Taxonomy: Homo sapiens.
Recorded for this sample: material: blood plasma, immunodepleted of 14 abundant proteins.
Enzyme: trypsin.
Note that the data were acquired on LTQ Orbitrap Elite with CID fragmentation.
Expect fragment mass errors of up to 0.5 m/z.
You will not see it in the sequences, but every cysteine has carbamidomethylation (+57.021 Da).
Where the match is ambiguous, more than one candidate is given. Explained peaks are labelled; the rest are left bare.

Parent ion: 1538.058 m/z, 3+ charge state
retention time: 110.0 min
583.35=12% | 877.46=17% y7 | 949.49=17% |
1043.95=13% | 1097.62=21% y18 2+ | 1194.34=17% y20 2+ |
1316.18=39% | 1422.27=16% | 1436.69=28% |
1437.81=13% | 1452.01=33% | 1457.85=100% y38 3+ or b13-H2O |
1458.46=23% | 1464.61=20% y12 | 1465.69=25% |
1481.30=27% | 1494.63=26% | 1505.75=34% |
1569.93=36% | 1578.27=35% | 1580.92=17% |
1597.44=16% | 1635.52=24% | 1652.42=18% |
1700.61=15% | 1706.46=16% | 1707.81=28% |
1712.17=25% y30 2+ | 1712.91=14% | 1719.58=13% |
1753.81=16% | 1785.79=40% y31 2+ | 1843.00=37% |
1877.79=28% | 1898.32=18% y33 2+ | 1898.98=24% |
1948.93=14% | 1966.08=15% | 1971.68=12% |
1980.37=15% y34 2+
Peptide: LEPGKEYLIM[Oxidation]GLDGATYDLEGHPQYLLDSNSWIEEMPSER (prob. 0.60); or other (prob. 0.40)